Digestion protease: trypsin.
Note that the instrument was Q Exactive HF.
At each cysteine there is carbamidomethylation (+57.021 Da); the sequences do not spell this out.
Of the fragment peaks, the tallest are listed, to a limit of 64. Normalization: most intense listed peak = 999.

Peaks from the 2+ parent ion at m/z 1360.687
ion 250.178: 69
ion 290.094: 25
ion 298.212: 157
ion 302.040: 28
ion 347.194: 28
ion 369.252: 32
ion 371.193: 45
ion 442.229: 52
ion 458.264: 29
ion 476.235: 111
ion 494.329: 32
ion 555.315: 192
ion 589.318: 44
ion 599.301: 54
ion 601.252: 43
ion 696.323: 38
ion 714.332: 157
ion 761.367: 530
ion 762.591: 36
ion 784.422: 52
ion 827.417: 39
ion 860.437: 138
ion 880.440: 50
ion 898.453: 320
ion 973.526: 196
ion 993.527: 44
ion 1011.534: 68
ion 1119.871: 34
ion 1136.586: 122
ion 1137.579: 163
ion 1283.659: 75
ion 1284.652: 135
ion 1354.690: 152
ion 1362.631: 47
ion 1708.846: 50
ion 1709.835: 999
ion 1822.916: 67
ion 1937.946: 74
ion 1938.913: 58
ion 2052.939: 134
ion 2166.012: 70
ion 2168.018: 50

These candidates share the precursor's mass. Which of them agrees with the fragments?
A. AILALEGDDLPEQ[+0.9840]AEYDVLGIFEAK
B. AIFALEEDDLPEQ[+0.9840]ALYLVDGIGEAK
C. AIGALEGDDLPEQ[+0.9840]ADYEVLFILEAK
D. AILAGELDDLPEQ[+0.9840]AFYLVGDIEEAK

D - AILAGELDDLPEQ[+0.9840]AFYLVGDIEEAK. Matched b and y ions stand at 11 for A, 1 for B, 3 for C and 18 for D.

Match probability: 95%
Assigned peaks: 298.21 b_3; 347.19 y_3; 369.25 b_4; 371.19 int. LAGE; 476.24 y_4; 555.32 b_6; 589.32 y_5; 761.37 y_7; 860.44 y_8; 880.44 b_9-H2O; 898.45 b_9; 973.53 y_9; 993.53 b_10-H2O; 1011.53 b_10; 1136.59 y_10; 1283.66 y_11; 1354.69 y_12; 1709.84 y_15; 1822.92 y_16; 1937.95 y_17; 2052.94 y_18